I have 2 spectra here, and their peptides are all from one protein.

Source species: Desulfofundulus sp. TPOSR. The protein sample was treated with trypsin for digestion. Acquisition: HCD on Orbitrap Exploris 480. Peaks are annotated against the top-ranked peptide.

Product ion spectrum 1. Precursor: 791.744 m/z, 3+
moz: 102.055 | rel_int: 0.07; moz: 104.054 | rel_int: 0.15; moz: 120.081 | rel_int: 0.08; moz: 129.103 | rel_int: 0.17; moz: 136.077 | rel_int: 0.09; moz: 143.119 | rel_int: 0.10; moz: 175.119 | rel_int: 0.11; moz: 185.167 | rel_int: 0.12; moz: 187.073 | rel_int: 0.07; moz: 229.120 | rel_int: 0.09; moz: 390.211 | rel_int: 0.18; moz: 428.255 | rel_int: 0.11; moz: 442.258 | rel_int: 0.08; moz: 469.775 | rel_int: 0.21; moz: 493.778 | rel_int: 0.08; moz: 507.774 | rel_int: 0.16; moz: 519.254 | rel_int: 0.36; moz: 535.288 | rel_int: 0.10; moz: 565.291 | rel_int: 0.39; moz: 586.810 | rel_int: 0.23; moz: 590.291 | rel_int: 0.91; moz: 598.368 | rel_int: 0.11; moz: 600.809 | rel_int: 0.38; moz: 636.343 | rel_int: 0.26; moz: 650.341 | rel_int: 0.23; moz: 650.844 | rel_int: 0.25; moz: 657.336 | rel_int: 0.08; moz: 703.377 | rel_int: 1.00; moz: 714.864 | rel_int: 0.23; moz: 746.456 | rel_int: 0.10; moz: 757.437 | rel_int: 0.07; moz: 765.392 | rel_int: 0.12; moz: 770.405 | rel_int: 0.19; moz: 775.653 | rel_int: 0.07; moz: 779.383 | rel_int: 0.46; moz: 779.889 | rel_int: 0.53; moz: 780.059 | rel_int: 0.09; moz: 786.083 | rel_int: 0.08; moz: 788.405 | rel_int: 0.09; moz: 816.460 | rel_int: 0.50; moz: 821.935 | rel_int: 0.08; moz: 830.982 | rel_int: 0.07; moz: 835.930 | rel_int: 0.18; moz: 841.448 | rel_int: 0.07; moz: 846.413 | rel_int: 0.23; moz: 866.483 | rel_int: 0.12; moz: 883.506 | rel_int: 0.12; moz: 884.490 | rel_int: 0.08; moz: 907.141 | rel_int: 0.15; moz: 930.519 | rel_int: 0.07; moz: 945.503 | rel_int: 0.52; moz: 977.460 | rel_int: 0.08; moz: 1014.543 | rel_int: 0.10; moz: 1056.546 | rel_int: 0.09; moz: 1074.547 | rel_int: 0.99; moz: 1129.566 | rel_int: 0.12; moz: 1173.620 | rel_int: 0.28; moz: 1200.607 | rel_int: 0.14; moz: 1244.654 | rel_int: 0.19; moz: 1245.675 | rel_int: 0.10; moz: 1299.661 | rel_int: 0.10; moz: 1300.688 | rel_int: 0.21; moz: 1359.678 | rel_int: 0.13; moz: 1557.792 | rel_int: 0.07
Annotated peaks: {"703.377": "y(6)", "1074.547": "y(9)", "590.291": "y(5)", "779.889": "b(14)²⁺ isotope", "945.503": "y(8)", "816.460": "y(7)", "779.383": "b(14)²⁺", "565.291": "b(10)²⁺", "600.809": "b(11)²⁺", "519.254": "y(4)", "1173.620": "y(10)", "650.844": "b(12)²⁺ isotope", "714.864": "b(13)²⁺", "650.341": "b(12)²⁺", "1244.654": "y(11)", "390.211": "y(3)", "835.930": "b(15)²⁺", "507.774": "b(9)²⁺", "104.054": "immonium M", "1200.607": "b(11)", "1359.678": "y(12)", "866.483": "b(8)-NH3", "883.506": "b(8)", "1129.566": "b(10)", "598.368": "b(5)", "175.119": "y(1)", "1014.543": "b(9)", "1056.546": "y(9)-H2O", "229.120": "DL internal", "442.258": "b(8)²⁺", "187.073": "DA internal", "102.055": "immonium E"}
Proposed peptide: IREAKGDLMDAVEEILAETNR
ID confidence: 99%
Other possibilities: none in contention

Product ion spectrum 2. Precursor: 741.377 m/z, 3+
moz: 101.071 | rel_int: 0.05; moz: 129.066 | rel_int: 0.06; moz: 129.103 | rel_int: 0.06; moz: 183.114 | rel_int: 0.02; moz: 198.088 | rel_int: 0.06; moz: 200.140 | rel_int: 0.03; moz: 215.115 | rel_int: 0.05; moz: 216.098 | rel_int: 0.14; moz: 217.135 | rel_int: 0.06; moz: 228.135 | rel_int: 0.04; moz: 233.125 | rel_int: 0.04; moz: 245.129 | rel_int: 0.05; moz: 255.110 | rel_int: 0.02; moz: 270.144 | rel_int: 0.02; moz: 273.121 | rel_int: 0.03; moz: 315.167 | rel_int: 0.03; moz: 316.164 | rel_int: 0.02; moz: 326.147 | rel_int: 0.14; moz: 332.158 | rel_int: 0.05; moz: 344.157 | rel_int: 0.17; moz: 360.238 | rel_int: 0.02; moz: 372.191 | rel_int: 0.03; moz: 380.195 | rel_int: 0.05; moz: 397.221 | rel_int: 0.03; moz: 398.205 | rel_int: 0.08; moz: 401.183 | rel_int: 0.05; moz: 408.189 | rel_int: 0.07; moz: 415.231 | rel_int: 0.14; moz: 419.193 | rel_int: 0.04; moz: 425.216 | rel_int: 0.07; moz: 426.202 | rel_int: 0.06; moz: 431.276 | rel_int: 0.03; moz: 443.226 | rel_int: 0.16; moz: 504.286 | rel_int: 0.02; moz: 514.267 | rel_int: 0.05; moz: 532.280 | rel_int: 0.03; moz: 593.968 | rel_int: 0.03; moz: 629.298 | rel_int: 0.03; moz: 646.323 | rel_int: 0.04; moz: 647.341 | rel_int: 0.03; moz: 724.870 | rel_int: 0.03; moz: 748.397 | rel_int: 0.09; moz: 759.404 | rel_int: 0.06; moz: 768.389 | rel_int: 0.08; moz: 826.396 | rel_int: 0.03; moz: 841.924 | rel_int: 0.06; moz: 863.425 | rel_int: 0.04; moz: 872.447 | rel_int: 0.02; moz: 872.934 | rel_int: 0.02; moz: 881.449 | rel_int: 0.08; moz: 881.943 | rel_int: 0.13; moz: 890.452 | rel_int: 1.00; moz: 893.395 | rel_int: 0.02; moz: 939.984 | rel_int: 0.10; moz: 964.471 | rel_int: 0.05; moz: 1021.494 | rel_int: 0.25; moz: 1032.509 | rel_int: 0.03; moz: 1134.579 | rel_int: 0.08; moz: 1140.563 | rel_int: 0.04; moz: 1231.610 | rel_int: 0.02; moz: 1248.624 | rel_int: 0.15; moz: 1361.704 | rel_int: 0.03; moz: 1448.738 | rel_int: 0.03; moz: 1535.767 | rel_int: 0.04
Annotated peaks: {"890.452": "y(17)²⁺", "1021.494": "y(10)", "344.157": "b(4)", "443.226": "b(5)", "1248.624": "y(12)", "415.231": "a(5)", "326.147": "b(4)-H2O", "216.098": "b(3)", "881.943": "y(17)-NH3²⁺", "939.984": "y(18)²⁺", "748.397": "y(7)", "881.449": "y(17)-H2O²⁺", "768.389": "y(15)²⁺", "1134.579": "y(11)", "425.216": "b(5)-H2O", "426.202": "b(5)-NH3", "198.088": "b(3)-H2O", "129.066": "b(2)", "129.103": "y(1)-H2O", "841.924": "y(16)²⁺", "217.135": "PF-CO internal", "101.071": "a(2)", "245.129": "PF internal", "964.471": "y(9)", "419.193": "PFSS internal", "646.323": "PFSSIN internal", "1535.767": "y(15)", "863.425": "y(8)", "228.135": "QV internal", "315.167": "SQV internal", "273.121": "GSQ internal", "1361.704": "y(13)", "200.140": "QV-CO internal", "431.276": "y(4)", "1448.738": "y(14)", "532.280": "PFSSI internal", "372.191": "GSQV internal", "724.870": "y(14)²⁺", "255.110": "GSQ-H2O internal", "316.164": "a(4)", "360.238": "y(3)"}
Proposed peptide: AGSQVPFSSINLGTDTSEAGRK
ID confidence: 99%
Other possibilities: none in contention

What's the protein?
Ribonucleoside-triphosphate reductase class III catalytic subunit (SAMN02745219_00654, A0A1M6CET6, Desulfofundulus thermosubterraneus).

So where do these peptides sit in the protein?
IREAKGDLMDAVEEILAETNR (94-114), AGSQVPFSSINLGTDTSEAGRK (258-279).

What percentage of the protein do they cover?
Together they cover 43 out of 672 residues (6%).